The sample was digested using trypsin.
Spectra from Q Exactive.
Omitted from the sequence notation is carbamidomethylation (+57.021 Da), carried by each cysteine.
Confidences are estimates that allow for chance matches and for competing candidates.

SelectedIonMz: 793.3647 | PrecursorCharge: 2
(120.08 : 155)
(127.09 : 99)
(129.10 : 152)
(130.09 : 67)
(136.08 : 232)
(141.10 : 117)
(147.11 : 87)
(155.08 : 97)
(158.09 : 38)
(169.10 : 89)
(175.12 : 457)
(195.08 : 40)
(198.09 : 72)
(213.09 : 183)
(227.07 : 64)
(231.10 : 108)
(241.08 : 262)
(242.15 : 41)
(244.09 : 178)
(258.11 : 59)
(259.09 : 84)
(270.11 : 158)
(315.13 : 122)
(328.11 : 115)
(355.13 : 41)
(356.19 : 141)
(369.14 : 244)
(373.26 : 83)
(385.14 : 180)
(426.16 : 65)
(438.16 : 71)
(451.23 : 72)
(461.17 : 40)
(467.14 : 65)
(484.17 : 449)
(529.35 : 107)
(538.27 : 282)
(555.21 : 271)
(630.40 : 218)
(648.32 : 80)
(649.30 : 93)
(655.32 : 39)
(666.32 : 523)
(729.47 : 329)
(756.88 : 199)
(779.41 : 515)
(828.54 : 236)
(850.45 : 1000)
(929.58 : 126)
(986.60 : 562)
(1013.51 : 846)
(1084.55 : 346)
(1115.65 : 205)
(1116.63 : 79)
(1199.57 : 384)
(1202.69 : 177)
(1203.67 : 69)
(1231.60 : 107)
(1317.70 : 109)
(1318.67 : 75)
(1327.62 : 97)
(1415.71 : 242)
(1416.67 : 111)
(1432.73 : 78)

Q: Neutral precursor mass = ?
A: 1584.715 Da, i.e. (m/z − 1.00728) × 2.

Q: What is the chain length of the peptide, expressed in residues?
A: It contains 13 residues.

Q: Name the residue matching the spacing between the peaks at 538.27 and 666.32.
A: Difference 128.05, in line with glutamine (Q) (residue mass 128.06).

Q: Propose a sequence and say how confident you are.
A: EEQDAYAIQSFER
Certainty: firm, 99%
Alternative assignments: none found

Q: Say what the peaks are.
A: 120.08 immonium F | 136.08 immonium Y | 158.09 y1-NH3 | 175.12 y1 | 231.10 a2 | 241.08 b2-H2O | 242.15 IQ internal | 244.09 QD internal | 258.11 EQ internal | 259.09 b2 | 315.13 QDA internal | 369.14 b3-H2O | 451.23 y3 | 484.17 b4-H2O | 538.27 y4 | 555.21 b5-H2O | 648.32 y5-H2O | 649.30 y5-NH3 | 655.32 y11-H2O++ | 666.32 y5 | 779.41 y6 | 850.45 y7 | 1013.51 y8 | 1084.55 y9 | 1199.57 y10